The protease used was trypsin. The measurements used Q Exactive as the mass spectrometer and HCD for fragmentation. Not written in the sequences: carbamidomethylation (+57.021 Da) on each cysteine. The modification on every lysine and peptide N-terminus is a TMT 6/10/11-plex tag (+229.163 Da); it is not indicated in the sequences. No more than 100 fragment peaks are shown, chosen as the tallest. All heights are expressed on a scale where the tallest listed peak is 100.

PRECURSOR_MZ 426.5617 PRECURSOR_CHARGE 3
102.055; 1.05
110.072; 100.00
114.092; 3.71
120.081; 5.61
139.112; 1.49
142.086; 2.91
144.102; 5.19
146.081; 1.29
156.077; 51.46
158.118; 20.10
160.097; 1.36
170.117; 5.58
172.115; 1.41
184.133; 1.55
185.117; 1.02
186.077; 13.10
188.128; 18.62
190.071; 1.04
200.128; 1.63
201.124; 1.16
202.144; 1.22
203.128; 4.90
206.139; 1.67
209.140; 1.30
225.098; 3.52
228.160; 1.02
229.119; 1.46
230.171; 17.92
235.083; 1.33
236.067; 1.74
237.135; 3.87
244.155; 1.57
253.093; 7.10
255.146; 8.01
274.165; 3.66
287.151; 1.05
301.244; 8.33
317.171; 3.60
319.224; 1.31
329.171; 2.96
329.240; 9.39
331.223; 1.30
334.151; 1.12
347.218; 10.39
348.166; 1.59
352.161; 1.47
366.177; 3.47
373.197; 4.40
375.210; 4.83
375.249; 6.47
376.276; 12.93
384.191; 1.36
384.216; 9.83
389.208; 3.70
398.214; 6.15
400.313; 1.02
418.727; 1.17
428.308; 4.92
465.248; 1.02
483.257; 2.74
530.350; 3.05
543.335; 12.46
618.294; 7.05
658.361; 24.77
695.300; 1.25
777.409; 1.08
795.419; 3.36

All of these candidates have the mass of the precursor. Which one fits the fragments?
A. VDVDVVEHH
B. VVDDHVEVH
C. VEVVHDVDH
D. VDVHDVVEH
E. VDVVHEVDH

Answer: B

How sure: 0.99
Ion assignments: 102.055 (E immonium) | 110.072 (H immonium) | 156.077 (y1) | 201.124 (internal-VE-CO) | 225.098 (internal-DH-CO) | 229.119 (internal-VE) | 230.171 (cleaved tag) | 237.135 (y2-H2O) | 253.093 (internal-DH) | 255.146 (y2) | 301.244 (a1) | 329.240 (b1) | 352.161 (internal-DHV) | 366.177 (y3-H2O) | 384.191 (y3) | 389.208 (b5-H2O^2) | 398.214 (b5^2) | 400.313 (a2) | 428.308 (b2) | 465.248 (y4-H2O) | 483.257 (y4) | 543.335 (b3) | 658.361 (b4) | 777.409 (b5-H2O) | 795.419 (b5)